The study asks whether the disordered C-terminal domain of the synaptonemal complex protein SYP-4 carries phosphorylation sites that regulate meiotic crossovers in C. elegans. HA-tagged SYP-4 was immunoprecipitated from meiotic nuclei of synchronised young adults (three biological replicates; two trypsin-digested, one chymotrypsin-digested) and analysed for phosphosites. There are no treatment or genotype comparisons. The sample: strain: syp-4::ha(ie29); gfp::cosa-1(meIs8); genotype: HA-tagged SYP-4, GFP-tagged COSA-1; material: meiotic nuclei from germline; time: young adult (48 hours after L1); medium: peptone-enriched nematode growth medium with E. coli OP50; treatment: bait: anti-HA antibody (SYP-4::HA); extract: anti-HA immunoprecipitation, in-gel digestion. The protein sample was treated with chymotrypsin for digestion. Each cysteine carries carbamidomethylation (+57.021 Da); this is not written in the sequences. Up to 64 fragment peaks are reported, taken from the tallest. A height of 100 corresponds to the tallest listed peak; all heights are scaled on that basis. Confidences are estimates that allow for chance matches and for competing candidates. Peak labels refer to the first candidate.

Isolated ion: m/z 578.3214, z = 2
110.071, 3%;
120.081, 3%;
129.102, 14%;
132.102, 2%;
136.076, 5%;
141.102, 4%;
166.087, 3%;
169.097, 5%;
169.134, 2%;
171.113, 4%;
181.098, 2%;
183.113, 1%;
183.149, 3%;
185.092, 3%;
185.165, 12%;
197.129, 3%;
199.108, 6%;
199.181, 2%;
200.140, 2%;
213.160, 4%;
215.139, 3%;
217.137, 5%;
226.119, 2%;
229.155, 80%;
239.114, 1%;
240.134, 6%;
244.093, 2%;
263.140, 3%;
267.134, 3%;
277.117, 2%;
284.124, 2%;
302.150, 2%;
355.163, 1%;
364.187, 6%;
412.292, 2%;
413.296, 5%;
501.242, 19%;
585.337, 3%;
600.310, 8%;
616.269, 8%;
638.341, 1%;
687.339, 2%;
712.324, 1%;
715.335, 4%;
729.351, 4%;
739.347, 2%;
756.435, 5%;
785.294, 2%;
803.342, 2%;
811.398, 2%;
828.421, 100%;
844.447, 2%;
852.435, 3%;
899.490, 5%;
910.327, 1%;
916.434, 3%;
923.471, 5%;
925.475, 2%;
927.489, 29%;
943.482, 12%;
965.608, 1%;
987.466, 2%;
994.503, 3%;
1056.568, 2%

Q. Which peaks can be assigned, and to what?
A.
y(1) 132.102
y(2) 229.155
y(8) 943.482
y(9) 1056.568
b(2) 213.160
b(5) 585.337
b(7) 828.421
b(8) 927.489
y(8)-H2O 925.475
b(7)-NH3 811.398
a(2) 185.165
a(8) 899.490
VP-CO internal 169.134
VP internal 197.129
QD internal 244.093
DTRQ internal 501.242

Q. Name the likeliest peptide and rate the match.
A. VLDTRQDVPL
Confidence: confident

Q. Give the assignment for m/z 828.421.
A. At m/z 828.421 the ion is b(7), which denotes the first 7 residues (VLDTRQD), charge 1+.

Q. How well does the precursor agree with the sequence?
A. Calc. m/z 578.3220, error -1.1 ppm.

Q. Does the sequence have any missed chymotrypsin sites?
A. The missed-cleavage count is 1, with no cut after L2.